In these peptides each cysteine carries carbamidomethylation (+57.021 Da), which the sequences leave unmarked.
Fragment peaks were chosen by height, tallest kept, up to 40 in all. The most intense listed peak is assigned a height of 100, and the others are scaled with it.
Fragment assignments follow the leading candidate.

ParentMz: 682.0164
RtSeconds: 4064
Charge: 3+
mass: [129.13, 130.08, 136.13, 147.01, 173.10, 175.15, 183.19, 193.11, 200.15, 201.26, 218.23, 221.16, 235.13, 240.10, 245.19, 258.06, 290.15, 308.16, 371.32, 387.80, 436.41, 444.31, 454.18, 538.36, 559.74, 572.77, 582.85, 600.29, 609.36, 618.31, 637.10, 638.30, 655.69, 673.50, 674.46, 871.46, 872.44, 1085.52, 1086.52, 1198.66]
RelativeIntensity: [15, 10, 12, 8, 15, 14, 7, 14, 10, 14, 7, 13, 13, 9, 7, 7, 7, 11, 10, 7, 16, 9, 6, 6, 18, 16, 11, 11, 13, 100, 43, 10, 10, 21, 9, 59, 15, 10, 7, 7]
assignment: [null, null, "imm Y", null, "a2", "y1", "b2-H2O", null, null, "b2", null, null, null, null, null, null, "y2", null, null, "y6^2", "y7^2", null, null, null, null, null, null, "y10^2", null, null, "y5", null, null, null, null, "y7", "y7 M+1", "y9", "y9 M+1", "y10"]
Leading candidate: LSSSTLEQLTIPHPSYDR
Reliability: 0.90
Mods: none
Monoisotopic mass: 2043.0273 Da
Precursor error: +0.0 ppm
Share of listed intensity explained: 40%
Observed mass: 2043.027 Da

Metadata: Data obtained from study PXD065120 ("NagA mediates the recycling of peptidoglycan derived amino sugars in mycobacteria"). Source species: Mycolicibacterium smegmatis. The sample: material: whole cells; medium: Middlebrook 7H9; time: mid-exponential phase (OD600 0.8); genotype: nagA deletion mutant. Proteins were cut into peptides with trypsin. Instrument = Orbitrap Fusion. The fragment scans are low resolution (about ±0.5 m/z).